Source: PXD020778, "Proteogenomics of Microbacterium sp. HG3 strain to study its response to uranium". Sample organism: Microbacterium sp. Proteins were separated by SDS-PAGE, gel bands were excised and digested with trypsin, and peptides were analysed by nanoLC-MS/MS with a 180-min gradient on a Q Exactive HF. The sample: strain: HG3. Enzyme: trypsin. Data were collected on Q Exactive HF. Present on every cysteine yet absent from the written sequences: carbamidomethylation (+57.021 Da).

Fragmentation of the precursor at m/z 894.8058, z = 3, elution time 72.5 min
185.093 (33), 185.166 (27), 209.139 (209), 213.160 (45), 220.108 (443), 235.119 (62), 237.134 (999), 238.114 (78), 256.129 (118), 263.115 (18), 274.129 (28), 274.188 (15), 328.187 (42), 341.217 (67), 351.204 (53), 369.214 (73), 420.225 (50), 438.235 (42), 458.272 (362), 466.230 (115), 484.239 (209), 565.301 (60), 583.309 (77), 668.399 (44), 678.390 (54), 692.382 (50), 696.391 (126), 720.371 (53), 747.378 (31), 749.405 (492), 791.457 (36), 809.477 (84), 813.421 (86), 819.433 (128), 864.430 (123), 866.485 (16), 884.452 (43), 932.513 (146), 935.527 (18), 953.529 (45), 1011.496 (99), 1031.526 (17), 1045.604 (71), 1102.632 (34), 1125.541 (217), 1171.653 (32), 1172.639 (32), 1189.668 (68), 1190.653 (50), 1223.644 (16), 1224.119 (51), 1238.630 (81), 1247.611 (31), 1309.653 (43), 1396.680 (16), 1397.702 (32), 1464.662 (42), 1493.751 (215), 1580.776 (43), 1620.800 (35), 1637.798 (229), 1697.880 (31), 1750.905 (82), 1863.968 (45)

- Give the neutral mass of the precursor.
  First m/z − 1.00728, then × 3: 2681.396 Da.

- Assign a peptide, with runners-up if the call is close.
  - VHPGTIDVLIGSPSAINFDGPHPSVR	very strong

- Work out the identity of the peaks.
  {"internal SP": 185.093, "internal VL-CO": 185.166, "a2": 209.139, "internal VL": 213.160, "internal HP": 235.119, "b2": 237.134, "internal PGT": 256.129, "y2": 274.188, "internal IDV": 328.187, "internal PGTI": 369.214, "y4": 458.272, "internal PGTID": 484.239, "internal PGTIDV": 583.309, "y6": 692.382, "b7": 720.371, "y14²⁺": 747.378, "y7": 749.405, "b8": 819.433, "y8": 864.430, "b9": 932.513, "y9": 1011.496, "b10": 1045.604, "b11": 1102.632, "y10": 1125.541, "b12-H2O": 1171.653, "b12": 1189.668, "y24²⁺": 1223.644, "y11": 1238.630, "y12": 1309.653, "y13": 1396.680, "y14": 1493.751, "y15": 1580.776, "y16": 1637.798, "y17": 1750.905, "y18": 1863.968}

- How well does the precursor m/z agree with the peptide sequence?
  With a calculated m/z of 894.8048, the error comes to +1.1 ppm.

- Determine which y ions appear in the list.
  y2, y4, y6, y7, y8, y9, y10, y11, y12, y13, y14, y15, y16, y17, y18 and y24.

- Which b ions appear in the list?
  b2, b7, b8, b9, b10, b11 and b12.

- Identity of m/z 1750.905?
  What appears at m/z 1750.905 is y17, namely the last 17 residues (IGSPSAINFDGPHPSVR), charge 1+.